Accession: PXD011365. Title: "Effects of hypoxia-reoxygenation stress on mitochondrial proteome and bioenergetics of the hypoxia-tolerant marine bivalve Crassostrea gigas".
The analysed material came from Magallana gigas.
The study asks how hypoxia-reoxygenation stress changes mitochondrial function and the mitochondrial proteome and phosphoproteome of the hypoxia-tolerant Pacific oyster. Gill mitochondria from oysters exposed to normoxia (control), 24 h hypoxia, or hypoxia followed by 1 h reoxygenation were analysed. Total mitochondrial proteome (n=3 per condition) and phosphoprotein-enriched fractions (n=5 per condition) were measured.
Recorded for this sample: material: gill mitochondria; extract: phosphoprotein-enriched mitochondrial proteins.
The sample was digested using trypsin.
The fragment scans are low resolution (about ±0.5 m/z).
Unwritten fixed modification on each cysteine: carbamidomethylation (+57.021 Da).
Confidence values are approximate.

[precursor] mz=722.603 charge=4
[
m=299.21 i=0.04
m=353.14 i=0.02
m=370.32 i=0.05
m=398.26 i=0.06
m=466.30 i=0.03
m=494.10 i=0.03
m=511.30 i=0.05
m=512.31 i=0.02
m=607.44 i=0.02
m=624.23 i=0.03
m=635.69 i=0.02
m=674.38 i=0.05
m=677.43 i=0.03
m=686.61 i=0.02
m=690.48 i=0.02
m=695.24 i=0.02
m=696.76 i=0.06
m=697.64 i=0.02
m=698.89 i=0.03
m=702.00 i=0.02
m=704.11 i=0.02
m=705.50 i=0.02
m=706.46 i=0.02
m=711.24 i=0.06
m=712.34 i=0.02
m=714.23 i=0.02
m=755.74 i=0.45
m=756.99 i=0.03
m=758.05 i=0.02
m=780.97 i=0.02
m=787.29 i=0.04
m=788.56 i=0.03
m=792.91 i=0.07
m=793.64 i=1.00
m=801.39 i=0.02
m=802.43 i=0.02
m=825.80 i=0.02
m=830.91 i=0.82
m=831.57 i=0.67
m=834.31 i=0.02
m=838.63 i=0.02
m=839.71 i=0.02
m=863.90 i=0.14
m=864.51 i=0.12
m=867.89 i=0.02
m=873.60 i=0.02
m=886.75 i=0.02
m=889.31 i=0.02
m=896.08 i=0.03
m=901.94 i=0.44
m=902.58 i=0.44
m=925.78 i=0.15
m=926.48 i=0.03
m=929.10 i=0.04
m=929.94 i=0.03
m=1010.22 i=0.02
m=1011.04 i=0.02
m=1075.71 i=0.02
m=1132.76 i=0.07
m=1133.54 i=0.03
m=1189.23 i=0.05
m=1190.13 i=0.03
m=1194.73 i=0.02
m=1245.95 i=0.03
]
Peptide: LANVILDEDEVYHVLTQFDHNMSGK 90%
Mods: none | Elemental formula: C127H195N33O42S | Calculated mass: 2886.3858 Da | Matched intensity: 40% | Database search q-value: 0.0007 | Measured neutral mass: 2886.383 Da | Order taken from the database: D7-K25
Marked peaks:
830.91  y21^3+
755.74  y19^3+
901.94  y23^3+
925.78  y24^3+
863.90  y22^3+
1132.76  y19^2+
398.26  b4
511.30  b5
1189.23  y20^2+
299.21  b3
607.44  b6-17
512.31  b5 iso1